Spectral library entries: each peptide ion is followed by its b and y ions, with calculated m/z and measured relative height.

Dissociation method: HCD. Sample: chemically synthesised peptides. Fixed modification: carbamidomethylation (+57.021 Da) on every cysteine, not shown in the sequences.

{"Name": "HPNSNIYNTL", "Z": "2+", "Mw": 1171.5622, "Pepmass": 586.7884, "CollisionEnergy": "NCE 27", "moz": [132.102,233.150,235.119,332.164,347.193,413.696,521.241,550.237,663.321,826.384,940.427,1041.475], "intensity": [18,46,17,7,6,7,26,17,100,78,65,11], "ion": ["y1","y2","b2","b6++","y3","b7++","b9++","b5","b6","b7","b8","b9"]}

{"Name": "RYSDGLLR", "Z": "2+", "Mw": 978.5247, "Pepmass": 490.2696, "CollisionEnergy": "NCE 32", "moz": [175.119,288.203,407.204,458.309,522.231,573.336,579.252,660.367,692.336,805.420,823.431], "intensity": [79,6,6,100,81,5,25,21,57,34,40], "ion": ["y1","y2","b3","y4","b4","y5","b5","y6","b6","b7","y7"]}

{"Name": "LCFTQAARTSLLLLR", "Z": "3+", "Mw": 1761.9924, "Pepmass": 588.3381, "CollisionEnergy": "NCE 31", "moz": [175.119,274.122,486.322,514.371,521.840,557.359,621.388,671.912,745.446,825.461], "intensity": [4,15,2,2,3,4,8,30,100,39], "ion": ["y1","b2","y8++","y4","y9++","y10++","y11++","y12++","y13++","y14++"]}

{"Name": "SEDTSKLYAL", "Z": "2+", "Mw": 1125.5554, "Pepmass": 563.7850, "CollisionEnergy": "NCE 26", "moz": [132.102,203.139,217.082,332.109,366.202,433.157,462.719,479.286,498.238,520.189,607.381,648.284,694.413,761.368,795.461,910.488,924.431,995.468,1039.531], "intensity": [43,45,80,21,5,10,3,2,7,4,8,6,23,26,26,100,48,51,1], "ion": ["y1","y2","b2","b3","y3","b4","b8++","y4","b9++","b5","y5","b6","y6","b7","y7","y8","b8","b9","y9"]}

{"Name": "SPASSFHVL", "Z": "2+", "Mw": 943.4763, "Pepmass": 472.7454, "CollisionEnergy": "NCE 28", "moz": [132.102,185.092,231.170,256.129,343.161,357.664,368.229,407.198,429.229,430.193,515.298,577.262,602.330,689.362,714.321,760.399,813.389,857.452], "intensity": [7,60,15,26,6,42,18,14,100,2,8,6,18,58,18,79,2,6], "ion": ["y1","b2","y2","b3","b4","b7++","y3","b8++","y8++","b5","y4","b6","y5","y6","b7","y7","b8","y8"]}